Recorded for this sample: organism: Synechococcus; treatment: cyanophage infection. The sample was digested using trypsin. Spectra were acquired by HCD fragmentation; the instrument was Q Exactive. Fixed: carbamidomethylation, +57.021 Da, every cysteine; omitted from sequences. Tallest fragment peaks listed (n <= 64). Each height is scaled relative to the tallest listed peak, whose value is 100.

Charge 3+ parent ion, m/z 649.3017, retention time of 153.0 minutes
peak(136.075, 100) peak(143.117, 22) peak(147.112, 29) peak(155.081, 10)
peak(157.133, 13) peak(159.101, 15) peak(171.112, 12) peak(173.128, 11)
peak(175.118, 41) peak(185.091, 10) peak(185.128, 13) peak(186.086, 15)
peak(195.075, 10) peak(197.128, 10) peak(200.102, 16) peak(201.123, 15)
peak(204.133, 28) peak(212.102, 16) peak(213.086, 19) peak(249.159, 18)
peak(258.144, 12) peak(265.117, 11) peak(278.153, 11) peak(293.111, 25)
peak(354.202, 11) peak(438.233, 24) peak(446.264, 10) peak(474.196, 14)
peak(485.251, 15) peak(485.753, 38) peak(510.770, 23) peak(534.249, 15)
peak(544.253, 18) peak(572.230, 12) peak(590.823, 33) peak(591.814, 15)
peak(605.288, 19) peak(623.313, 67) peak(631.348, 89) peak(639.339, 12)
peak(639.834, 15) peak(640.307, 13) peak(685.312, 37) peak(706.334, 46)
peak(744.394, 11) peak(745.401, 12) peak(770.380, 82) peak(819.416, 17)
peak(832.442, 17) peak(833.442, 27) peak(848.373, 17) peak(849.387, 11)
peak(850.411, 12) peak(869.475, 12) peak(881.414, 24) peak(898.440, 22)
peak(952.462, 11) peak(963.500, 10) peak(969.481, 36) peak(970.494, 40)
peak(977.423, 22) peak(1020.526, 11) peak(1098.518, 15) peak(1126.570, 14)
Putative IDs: {"AGQEDALYEAQFGQYQK": "near certain, 99%"}
Modifications: none; Monoisotopic mass: 1944.8854 Da; Explained intensity: 35%; Cleavages seen: 9 of 16; Precursor neutral mass: 1944.883 Da
Ion assignments: 147.112 y_1, 438.233 y_3, 623.313 y_5, 770.380 y_6, 898.440 y_7, 969.481 y_8, 1098.518 y_9, 572.230 b_6, 685.312 b_7, 848.373 b_8, 977.423 b_9, 258.144 y_2-17, 881.414 y_7-17, 136.075 imm Y